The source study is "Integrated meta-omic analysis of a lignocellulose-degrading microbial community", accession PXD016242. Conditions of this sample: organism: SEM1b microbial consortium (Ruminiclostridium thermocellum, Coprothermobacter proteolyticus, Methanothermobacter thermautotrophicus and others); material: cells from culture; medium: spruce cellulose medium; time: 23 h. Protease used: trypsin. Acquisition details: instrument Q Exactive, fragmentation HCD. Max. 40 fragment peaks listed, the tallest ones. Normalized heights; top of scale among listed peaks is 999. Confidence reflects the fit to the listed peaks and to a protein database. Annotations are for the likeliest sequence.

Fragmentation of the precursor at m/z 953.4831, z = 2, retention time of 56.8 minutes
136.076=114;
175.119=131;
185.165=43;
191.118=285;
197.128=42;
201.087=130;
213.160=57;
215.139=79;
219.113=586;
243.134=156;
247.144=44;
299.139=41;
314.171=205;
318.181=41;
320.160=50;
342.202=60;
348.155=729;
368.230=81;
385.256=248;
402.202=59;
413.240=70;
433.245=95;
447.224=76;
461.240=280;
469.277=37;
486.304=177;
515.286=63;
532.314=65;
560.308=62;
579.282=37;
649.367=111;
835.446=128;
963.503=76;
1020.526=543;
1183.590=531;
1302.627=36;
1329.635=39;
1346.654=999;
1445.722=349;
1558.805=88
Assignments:
136.076	immonium Y
175.119	y1+
185.165	int(LV-CO)
191.118	a2+
201.087	int(AE)
213.160	int(LV)
215.139	int(EL-CO)
219.113	b2+
243.134	int(EL)
314.171	int(AEL)
320.160	a3+
342.202	int(ELV)
348.155	b3+
368.230	y3-NH3+
385.256	y3+
413.240	int(AELV)
433.245	a4+
461.240	b4+
469.277	y4-NH3+
486.304	y4+
532.314	a5+
560.308	b5+
649.367	y5+
835.446	y6+
963.503	y7+
1020.526	y8+
1183.590	y9+
1329.635	y10-NH3+
1346.654	y10+
1445.722	y11+
1558.805	y12+
Plausible peptides:
1. FAELVYYGQWYTPLR (0.99)
PTMs: none
Chemical formula: C94H128N20O23
Theoretical neutral mass: 1904.9461 Da
Precursor mass error: +2.9 ppm
Matched intensity: 94%
Protein match: Argininosuccinate synthase (argG, A3DBU1)
Protein positions: 310-324
Order not fixed by the main ion series: F1-A2, P13-L14